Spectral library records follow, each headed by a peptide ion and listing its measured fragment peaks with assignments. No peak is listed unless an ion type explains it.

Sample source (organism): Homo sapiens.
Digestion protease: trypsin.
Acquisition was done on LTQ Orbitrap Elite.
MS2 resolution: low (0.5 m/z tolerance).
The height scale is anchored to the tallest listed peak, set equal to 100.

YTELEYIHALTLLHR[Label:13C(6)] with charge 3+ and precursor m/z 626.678
858.3;20 <y14²⁺>
829.5;4 <y7>
807.7;100 <y13²⁺>
798.6;11 <y13-H2O²⁺>
758.5;4 <y6>
743.1;33 <y12²⁺>
686.6;25 <y11²⁺>
645.5;6 <y5>
617.6;14 <b10²⁺>
608.3;9 <b10-H2O²⁺ or a5>
544.3;3 <y4>
540.3;4 <y9²⁺>
507.3;3 <b4>
483.9;7 <y8²⁺>
431.3;2 <y3>
394.1;3 <b3>
377.0;1 <b3-H2O+i>
376.1;3 <b3-H2O>
265.0;5 <b2>
237.1;4 <a2>
P(correct): 0.99

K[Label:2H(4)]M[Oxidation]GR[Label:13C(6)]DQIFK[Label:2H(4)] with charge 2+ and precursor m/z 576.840
855.6;37 <b7 or y7-H2O>
743.7;9 <b6+i>
742.5;96 <b6>
654.4;4 <y5>
614.5;19 <b5>
567.7;36 <p-H2O²⁺>
539.3;31 <y4>
483.3;6 <b4-NH3+i>
482.3;100 <b4-NH3>
481.2;7 <b4-H2O>
428.3;33 <b7²⁺ or y7-H2O²⁺>
412.2;4 <y3+i>
411.3;63 <y3>
298.1;42 <y2>
P(correct): 0.95

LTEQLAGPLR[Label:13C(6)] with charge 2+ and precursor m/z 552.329
990.5;3 <y9>
923.5;9 <b9>
890.7;6 <y8+i>
889.5;30 <y8>
810.4;7 <b8>
760.5;22 <y7>
656.4;41 <b6>
638.4;17 <b6-H2O>
632.4;28 <y6>
585.3;31 <b5>
543.3;98 <p-H2O²⁺>
519.4;91 <y5>
448.3;100 <y4>
445.3;14 <y8²⁺>
391.3;18 <y3>
326.3;8 <b3-H2O>
294.3;7 <y2>
215.0;7 <b2>
197.1;5 <b2-H2O>
187.1;3 <a2>
181.1;9 <y1>
P(correct): 0.99